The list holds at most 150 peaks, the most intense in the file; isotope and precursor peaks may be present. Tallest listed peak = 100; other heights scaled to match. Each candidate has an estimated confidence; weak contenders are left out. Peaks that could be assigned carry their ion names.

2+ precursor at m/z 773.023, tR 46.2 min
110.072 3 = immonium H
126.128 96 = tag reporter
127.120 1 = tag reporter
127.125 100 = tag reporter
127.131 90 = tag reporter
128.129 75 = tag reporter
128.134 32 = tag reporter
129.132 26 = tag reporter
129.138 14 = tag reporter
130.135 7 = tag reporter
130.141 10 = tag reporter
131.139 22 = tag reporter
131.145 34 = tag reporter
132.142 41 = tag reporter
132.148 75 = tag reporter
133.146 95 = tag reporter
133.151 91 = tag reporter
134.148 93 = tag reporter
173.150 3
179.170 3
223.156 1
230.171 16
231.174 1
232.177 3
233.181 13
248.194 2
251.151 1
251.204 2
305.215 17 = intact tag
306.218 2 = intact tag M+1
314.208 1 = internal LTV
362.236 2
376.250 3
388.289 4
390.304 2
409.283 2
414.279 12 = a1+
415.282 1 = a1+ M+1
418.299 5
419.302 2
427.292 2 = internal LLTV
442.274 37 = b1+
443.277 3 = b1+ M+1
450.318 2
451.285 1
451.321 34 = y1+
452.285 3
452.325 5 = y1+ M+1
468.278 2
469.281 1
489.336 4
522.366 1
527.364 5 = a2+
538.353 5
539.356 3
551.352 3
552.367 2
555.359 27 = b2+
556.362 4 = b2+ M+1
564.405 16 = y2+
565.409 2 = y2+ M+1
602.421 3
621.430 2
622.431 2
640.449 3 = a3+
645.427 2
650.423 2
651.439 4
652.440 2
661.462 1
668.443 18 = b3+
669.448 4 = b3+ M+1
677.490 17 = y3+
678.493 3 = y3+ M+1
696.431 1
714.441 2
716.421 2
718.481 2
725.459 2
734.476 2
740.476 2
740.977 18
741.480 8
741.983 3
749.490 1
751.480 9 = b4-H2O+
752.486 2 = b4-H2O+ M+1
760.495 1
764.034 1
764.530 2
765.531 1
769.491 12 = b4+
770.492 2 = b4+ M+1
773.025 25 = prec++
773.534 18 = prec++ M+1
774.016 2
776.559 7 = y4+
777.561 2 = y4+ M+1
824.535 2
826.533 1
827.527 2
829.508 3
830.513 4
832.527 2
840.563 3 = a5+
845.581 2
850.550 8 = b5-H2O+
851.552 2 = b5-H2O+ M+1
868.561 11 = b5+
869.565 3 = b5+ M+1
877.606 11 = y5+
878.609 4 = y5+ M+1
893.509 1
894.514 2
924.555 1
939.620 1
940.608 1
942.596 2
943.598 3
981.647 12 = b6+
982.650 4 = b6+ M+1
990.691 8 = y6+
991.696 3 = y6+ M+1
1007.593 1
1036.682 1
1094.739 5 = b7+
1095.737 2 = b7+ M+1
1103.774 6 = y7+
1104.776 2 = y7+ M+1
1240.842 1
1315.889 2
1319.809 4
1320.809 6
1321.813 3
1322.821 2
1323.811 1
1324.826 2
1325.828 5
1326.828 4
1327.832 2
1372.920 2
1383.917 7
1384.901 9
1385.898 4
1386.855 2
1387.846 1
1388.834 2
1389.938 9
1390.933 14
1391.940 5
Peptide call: [+304.2071]-HLLTVLLK[+304.2071] (confidence 99%)
PTMs: a TMTpro tag on the N-terminus and a TMTpro tag on K8
Calculated mass: 1544.0311 Da
Protein: E3 ubiquitin-protein ligase UBR4 (UBR4, Q5T4S7)
Organism: Homo sapiens

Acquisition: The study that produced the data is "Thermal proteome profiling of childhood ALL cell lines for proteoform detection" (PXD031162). Organism(s): Homo sapiens. Thermal proteome profiling of 20 childhood B cell precursor acute lymphoblastic leukemia cell lines was used to detect functional proteoform groups from peptide melting curves and to link proteoform thermal stability to drug sensitivity. Each TMTpro 16-plex set combines eight heating temperatures (41–63 °C) of two cell lines and was deeply fractionated by HiRIEF before LC-MS/MS. Recorded for this sample: material: cells; health: childhood B cell precursor acute lymphoblastic leukemia; extract: soluble protein after heat treatment; fraction: 56. Protease for the digest: trypsin. Peptides were fragmented with HCD and the spectra were recorded on Q Exactive HF.